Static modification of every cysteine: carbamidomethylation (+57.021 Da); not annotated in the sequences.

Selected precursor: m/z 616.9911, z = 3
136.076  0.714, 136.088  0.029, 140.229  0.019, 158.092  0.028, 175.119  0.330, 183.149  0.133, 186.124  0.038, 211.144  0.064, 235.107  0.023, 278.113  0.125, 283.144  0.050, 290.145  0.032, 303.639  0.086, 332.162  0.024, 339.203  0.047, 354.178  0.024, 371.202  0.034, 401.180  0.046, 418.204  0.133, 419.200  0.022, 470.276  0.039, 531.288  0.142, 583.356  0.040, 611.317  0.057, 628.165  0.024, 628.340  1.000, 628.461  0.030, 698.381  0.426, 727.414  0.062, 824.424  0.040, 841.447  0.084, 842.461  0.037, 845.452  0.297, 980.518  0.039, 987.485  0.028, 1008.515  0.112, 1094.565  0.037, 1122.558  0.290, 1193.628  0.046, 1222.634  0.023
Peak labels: Y immonium (136.08); y1-NH3 (158.09); y1 (175.12); internal PI-CO (183.15); internal PI (211.14); internal YN (278.11); y2 (290.15); internal PIQ (339.20); b3-NH3 (354.18); b3 (371.20); y3-NH3 (401.18); y3 (418.20); b4 (470.28); y4 (531.29); b5 (583.36); b10++ (611.32); y5 (628.34); b6 (698.38); y6 (727.41); y7-NH3 (824.42); y7 (841.45); b7 (845.45); a8 (980.52); y8-NH3 (987.49); b8 (1008.52); a9 (1094.57); b9 (1122.56)
Peptide matches:
1) VRDVLDFYNVPIQDR (prob. 0.99)
Chemical formula: C83H129N23O25; Theoretical neutral mass: 1847.9530 Da; Error: -0.8 ppm; Bonds covered: 12 of 14; Protein match: Large ribosomal subunit protein mL50 (MRPL50, Q8N5N7); Location: 123-137; Species: Homo sapiens; Measured neutral mass: 1847.951 Da

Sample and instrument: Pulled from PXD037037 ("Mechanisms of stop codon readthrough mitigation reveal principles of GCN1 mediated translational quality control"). Species in the dataset: Caenorhabditis elegans and Homo sapiens. Enzymatic digestion was performed using trypsin. Mass spectrometer Q Exactive HF, fragmentation HCD.